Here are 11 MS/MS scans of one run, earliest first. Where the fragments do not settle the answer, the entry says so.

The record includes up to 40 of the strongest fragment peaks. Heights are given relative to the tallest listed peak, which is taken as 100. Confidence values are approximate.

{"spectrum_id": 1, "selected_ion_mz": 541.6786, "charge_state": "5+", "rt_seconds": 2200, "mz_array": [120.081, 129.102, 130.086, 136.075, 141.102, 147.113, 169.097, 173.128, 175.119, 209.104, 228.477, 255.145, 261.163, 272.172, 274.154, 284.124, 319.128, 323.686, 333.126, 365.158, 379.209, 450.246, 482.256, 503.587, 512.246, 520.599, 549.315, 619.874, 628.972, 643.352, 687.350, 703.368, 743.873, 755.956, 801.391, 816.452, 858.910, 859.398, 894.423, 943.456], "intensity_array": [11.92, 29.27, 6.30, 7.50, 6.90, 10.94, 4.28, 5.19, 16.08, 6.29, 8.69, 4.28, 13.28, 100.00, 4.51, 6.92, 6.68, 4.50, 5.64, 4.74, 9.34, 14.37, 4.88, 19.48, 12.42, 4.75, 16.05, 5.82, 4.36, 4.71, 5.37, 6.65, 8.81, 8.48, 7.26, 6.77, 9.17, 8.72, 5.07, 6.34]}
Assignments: 175.12: y_1, 255.15: y_2-NH3, 272.17: y_2, 284.12: int PAD, 323.69: b_6++, 379.21: b_3, 450.25: b_4, 549.32: b_5, 643.35: y_5
Interpretation: LQHAVPADDGTTRSPSIDSIQKDPR, very likely
Share of listed intensity explained: 41%

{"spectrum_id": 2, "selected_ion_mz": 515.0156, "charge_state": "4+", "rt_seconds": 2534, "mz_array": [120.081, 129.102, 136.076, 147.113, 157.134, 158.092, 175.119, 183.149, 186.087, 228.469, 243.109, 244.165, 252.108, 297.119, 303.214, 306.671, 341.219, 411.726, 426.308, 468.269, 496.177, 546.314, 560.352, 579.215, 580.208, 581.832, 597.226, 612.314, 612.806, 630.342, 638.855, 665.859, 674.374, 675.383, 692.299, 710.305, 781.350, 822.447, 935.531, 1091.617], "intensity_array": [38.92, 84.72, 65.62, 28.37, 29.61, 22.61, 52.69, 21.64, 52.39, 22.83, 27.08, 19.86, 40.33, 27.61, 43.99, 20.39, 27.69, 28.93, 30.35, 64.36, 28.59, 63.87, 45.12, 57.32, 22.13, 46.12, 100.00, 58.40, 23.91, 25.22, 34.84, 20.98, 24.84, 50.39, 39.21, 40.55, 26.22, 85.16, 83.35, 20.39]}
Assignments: 120.08: immonium F, 158.09: y_1-NH3, 175.12: y_1, 186.09: int AN, 243.11: int NAG, 252.11: b_2, 303.21: y_2, 341.22: int AGVL, 411.73: y_6++, 468.27: y_7++, 496.18: b_4, 546.31: y_9++, 560.35: y_4, 579.22: b_5-H2O, 581.83: y_10++, 597.23: b_5, 630.34: y_11-NH3++, 638.86: y_11++, 665.86: y_12-NH3++, 674.37: y_12++, 675.38: y_5, 692.30: b_6-H2O, 710.31: b_6, 781.35: b_7, 822.45: y_6, 935.53: y_7, 1091.62: y_9
Interpretation: NHEDTLANAGVLFDKEKR, near certain
Share of listed intensity explained: 72%

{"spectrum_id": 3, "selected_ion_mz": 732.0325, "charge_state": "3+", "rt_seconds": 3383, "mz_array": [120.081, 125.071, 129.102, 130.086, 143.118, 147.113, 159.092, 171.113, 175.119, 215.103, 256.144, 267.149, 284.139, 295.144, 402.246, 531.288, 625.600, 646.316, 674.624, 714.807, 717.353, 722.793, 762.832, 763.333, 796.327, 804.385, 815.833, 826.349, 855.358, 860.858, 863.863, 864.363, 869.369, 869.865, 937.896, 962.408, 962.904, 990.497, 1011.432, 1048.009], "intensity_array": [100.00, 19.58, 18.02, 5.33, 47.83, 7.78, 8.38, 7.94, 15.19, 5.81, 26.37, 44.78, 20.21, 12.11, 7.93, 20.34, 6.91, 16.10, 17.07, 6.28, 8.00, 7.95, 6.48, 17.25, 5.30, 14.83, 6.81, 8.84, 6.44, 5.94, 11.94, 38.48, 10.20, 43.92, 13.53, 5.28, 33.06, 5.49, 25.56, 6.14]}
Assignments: 120.08: immonium F, 129.10: y_1-H2O, 130.09: y_1-NH3, 147.11: y_1, 215.10: b_2, 990.50: y_16++, 1048.01: y_17++
Interpretation: VDAENRLQTMKEELDFQK, toss-up

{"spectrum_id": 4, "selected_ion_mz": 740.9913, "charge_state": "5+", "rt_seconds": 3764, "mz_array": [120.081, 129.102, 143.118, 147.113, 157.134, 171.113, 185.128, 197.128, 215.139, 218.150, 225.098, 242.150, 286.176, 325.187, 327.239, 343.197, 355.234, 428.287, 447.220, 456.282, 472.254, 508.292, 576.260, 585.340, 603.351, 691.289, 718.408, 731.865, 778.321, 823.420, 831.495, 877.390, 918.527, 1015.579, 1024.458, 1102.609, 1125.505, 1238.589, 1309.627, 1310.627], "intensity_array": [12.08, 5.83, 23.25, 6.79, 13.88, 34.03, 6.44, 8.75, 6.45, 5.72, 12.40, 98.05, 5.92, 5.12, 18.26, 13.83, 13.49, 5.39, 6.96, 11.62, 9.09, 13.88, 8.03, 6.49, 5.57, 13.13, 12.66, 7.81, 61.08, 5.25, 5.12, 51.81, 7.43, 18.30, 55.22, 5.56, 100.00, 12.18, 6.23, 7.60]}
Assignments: 120.08: immonium F, 129.10: y_1-H2O, 147.11: y_1, 225.10: b_2, 508.29: y_10++, 718.41: y_7, 831.50: y_8, 918.53: y_9, 1015.58: y_10, 1102.61: y_11
Interpretation: SHSLSQHTATSSKKPAFNLSAFGTLSPSLGNSSILK, toss-up
Further peaks fit a co-eluting peptide: GLAITFVSDENDAK [z=2] - 171.11: b_2, 218.15: y_2, 242.15: b_3, 355.23: b_4, 447.22: y_4, 456.28: b_5, 576.26: y_5, 603.35: b_6, 691.29: y_6, 778.32: y_7, 877.39: y_8, 1024.46: y_9, 1125.51: y_10, 1238.59: y_11, 1309.63: y_12

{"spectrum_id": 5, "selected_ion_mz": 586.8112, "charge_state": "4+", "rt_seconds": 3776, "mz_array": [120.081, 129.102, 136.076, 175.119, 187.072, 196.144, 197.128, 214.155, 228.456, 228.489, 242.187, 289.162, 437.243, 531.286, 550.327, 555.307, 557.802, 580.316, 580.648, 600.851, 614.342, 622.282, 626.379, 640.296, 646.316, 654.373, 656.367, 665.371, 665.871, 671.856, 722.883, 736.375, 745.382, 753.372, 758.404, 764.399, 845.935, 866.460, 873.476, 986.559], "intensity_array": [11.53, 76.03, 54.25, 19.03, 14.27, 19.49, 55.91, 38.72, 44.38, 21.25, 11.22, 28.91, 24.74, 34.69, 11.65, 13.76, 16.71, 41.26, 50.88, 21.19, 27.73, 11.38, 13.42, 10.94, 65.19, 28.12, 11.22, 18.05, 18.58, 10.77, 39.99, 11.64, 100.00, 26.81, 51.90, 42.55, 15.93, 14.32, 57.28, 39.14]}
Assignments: 120.08: b_2-NH3++, 136.08: immonium Y, 175.12: y_1, 555.31: b_5, 557.80: y_9++, 614.34: y_10++, 626.38: a_6, 654.37: b_6, 671.86: y_11++, 764.40: y_14++, 845.94: y_15++
Interpretation: VRPCVVYGGADIGQQIRDLER, very likely
Share of listed intensity explained: 21%
Further peaks fit a co-eluting peptide: QLADETLLKVDLENR [z=3] - 289.16: y_2, 531.29: y_4, 646.32: y_5, 745.38: y_6, 873.48: y_7, 986.56: y_8

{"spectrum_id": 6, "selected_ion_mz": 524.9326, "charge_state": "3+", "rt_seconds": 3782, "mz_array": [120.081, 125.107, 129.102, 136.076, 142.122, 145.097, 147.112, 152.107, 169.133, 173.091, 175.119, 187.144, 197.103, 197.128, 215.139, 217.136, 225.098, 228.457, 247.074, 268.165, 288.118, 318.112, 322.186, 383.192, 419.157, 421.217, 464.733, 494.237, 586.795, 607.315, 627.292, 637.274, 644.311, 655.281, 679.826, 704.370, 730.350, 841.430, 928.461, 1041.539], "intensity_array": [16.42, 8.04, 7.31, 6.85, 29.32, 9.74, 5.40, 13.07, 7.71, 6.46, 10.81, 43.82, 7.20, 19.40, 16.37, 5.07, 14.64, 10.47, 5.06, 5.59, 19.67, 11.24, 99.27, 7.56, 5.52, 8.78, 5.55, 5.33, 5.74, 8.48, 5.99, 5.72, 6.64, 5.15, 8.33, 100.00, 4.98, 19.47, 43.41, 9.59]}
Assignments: 120.08: immonium F, 145.10: int TA-CO, 173.09: int TA, 175.12: y_1, 187.14: a_2, 197.10: int SH-CO, 197.13: b_2-H2O, 215.14: b_2, 225.10: int SH, 247.07: int DM, 268.17: b_3-H2O, 288.12: int TAD, 318.11: int ADM, 322.19: y_2, 383.19: b_4-H2O, 419.16: int TADM, 421.22: y_7++, 464.73: y_8++, 494.24: y_4, 586.80: y_10++, 607.32: y_5, 644.31: y_11++, 679.83: y_12++, 704.37: y_6, 730.35: y_13++, 841.43: y_7, 928.46: y_8, 1041.54: y_9
Interpretation: LTADMISHPLGDFR, near certain
Share of listed intensity explained: 83%

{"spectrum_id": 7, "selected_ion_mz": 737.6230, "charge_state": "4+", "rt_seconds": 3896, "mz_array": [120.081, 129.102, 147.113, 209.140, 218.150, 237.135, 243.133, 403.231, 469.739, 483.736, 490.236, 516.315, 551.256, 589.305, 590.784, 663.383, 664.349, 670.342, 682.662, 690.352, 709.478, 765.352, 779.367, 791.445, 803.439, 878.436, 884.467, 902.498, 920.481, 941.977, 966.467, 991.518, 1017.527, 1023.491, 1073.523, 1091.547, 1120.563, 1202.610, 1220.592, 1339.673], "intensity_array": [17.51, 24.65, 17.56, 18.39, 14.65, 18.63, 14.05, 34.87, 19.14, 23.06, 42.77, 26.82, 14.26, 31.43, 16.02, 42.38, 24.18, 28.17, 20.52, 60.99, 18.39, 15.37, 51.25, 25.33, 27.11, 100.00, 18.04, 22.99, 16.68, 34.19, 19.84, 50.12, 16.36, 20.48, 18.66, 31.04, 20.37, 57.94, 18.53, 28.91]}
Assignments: 209.14: a_2, 237.14: b_2, 483.74: b_10++, 490.24: y_5, 589.31: y_6, 590.78: b_12++, 670.34: y_13++, 682.66: b_20+++, 690.35: y_7, 803.44: y_8, 884.47: y_17++, 902.50: y_9, 941.98: y_18++, 966.47: b_10, 991.52: y_19++, 1017.53: y_10, 1023.49: b_20++, 1120.56: b_22-H2O++, 1202.61: y_12, 1339.67: y_13
Interpretation: HVDKGTAEGAVDAMLLHGQDVITVSNGGR, very likely
Share of listed intensity explained: 51%
Further peaks fit a co-eluting peptide: LGEHNIDVLEGNEQFINAAK [z=3] - 147.11: y_1, 218.15: y_2, 403.23: y_4, 516.32: y_5, 551.26: b_5, 663.38: y_6, 779.37: b_7, 791.45: y_7, 878.44: b_8, 920.48: y_8, 1091.55: y_10, 1220.59: y_11

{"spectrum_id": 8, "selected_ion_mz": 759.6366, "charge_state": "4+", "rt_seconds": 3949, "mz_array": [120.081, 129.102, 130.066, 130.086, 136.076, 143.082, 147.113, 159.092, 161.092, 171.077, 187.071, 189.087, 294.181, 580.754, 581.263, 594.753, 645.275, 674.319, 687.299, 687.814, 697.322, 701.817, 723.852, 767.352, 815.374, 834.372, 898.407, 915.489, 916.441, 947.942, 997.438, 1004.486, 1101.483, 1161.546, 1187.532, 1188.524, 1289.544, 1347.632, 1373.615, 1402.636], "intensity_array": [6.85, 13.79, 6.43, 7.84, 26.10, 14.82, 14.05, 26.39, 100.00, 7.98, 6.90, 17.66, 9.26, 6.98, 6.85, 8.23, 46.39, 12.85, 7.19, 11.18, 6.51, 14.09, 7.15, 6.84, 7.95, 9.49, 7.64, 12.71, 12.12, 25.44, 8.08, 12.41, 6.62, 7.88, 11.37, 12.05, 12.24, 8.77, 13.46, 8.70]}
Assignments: 129.10: y_1-H2O, 130.09: y_1-NH3, 147.11: y_1, 815.37: b_7, 898.41: b_8-H2O, 915.49: y_8, 947.94: b_18++, 1004.49: b_19++
Interpretation: IRPSECETLGSNLGHNADLLNENNILAK, toss-up

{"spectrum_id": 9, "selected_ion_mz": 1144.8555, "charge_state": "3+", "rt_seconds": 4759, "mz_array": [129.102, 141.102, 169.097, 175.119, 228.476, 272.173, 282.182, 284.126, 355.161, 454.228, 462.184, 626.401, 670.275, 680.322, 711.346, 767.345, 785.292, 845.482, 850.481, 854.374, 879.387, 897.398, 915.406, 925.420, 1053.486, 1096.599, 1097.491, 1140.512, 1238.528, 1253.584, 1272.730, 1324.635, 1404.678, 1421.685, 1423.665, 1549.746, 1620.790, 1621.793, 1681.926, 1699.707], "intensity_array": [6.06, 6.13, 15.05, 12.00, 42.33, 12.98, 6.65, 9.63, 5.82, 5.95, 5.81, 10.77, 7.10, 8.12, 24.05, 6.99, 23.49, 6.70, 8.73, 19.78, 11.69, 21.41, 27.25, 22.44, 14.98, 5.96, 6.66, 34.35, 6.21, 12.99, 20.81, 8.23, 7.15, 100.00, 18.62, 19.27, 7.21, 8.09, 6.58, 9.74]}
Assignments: 141.10: int PA-CO, 169.10: int PA, 175.12: y_1, 272.17: y_2, 282.18: int PAL, 284.13: int PAD, 355.16: int PGEA, 454.23: int PADGL, 462.18: b_5, 680.32: y_6, 711.35: y_14++, 767.35: y_7, 854.37: y_8, 897.40: b_10-H2O, 915.41: b_10, 925.42: y_9, 1053.49: y_10, 1140.51: y_11, 1253.58: y_12, 1324.64: y_13, 1421.69: y_14, 1549.75: y_16, 1620.79: y_17, 1621.79: y_17 M+1, 1699.71: b_18
Interpretation: SEGSTPADGLPGEAAEDDLAGAPALSQASSGTCFPR, very likely
Share of listed intensity explained: 69%

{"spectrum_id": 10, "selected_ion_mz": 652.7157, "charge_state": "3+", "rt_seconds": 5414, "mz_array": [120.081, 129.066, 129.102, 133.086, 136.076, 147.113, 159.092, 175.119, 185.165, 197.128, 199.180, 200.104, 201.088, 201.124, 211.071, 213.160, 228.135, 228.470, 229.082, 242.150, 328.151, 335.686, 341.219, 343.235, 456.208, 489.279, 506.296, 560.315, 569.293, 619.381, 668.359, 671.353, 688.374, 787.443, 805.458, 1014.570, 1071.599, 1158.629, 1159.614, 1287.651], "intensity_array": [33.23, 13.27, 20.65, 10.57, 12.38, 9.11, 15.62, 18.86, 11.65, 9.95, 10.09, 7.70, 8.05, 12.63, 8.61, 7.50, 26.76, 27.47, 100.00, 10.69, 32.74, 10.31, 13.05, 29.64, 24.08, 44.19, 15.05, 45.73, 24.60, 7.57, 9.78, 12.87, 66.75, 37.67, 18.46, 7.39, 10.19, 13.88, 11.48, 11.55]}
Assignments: 129.10: y_1-H2O, 136.08: immonium Y, 147.11: y_1, 159.09: immonium W, 199.18: a_2, 343.24: y_3, 489.28: y_4-NH3, 506.30: y_4, 619.38: y_5, 805.46: y_6
Interpretation: LLQQVGTVAQLWIYPVK, very likely
Share of listed intensity explained: 22%

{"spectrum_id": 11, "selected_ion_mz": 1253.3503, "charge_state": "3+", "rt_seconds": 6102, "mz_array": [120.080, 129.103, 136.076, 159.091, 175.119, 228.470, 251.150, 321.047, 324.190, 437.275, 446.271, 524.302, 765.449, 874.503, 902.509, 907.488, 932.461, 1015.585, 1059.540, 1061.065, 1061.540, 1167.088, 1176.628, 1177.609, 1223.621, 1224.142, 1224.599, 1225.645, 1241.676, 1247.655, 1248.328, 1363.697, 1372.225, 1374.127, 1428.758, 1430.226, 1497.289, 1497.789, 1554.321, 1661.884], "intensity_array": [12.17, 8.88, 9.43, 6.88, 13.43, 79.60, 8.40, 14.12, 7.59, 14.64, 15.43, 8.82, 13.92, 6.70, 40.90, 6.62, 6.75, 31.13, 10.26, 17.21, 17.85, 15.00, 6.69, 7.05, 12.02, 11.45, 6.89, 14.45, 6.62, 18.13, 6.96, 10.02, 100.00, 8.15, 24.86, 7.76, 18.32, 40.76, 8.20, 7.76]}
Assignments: 120.08: immonium F, 175.12: y_1, 251.15: int LH, 324.19: b_3, 437.28: b_4, 446.27: y_4, 524.30: b_5, 765.45: b_7, 902.51: b_8, 1015.59: b_9, 1061.07: y_22++, 1167.09: y_24++, 1176.63: y_12, 1223.62: y_25++, 1247.66: prec-NH3+++, 1363.70: y_28-NH3++, 1372.23: y_28++, 1428.76: y_29++, 1497.29: y_30++, 1497.79: y_30++ M+1
Interpretation: (pyro)-QVLLSQLHLPTVLPDRQAGATTASTGGLAAVFDTVAR, very likely
Share of listed intensity explained: 63%

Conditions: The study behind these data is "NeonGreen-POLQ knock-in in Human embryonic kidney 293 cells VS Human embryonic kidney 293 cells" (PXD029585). The sample comes from Homo sapiens. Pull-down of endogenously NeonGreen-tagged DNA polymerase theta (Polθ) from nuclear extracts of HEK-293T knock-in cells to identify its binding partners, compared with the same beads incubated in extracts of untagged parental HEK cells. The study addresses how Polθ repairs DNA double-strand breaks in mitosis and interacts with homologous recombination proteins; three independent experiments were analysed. Recorded for this sample: strain: HEK-293T; material: nuclear extract; extract: mNeonGreen-Trap immunoprecipitation. Digestion protease: trypsin. Fragment spectra were generated by HCD and measured on Orbitrap Exploris 480.